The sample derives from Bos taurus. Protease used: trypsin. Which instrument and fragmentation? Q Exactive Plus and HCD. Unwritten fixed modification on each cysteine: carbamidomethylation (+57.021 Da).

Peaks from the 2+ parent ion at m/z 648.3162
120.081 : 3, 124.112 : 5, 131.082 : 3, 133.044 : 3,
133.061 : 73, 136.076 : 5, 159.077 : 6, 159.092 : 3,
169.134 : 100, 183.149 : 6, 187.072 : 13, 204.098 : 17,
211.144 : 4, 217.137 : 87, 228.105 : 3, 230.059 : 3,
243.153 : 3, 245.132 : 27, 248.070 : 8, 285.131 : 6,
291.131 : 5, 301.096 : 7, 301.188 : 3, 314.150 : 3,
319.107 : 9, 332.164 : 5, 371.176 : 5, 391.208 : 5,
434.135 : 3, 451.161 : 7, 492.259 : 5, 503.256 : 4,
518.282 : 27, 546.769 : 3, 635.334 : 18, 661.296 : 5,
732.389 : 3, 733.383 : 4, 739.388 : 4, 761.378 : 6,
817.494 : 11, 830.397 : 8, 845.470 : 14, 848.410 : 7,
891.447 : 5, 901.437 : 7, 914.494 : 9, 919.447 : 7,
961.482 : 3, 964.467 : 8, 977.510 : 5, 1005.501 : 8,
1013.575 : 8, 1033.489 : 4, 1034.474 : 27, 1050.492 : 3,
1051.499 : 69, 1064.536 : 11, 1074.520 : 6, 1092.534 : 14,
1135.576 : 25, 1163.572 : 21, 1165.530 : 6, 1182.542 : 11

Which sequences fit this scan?
1. LMSFRPICSAN	0.99

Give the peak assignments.
  133.061 y1
  204.098 y2
  291.131 y3
  451.161 y4
  661.296 y6
  964.467 y8
  1051.499 y9
  1182.542 y10
  245.132 b2
  332.164 b3
  635.334 b5
  732.389 b6
  845.470 b7
  1005.501 b8
  503.256 b8++
  1092.534 b9
  546.769 b9++
  1163.572 b10
  187.072 y2-NH3
  434.135 y4-NH3
  1033.489 y9-H2O
  1034.474 y9-NH3
  314.150 b3-H2O
  1074.520 b9-H2O
  217.137 a2
  977.510 a8
  1064.536 a9
  1135.576 a10
  131.082 internal SA-CO
  159.077 internal SA
  183.149 internal PI-CO
  211.144 internal PI
  230.059 internal CS-H2O
  248.070 internal CS
  301.096 internal CSA-H2O
  319.107 internal CSA
  371.176 internal PIC
  391.208 internal SFR
  120.081 immonium F
  133.044 immonium C(cam)

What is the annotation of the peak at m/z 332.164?
m/z 332.164 is identified as b3, representing the first 3 residues (LMS), charge 1+.

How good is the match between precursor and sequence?
Error +1.3 ppm vs. calculated m/z 648.3154.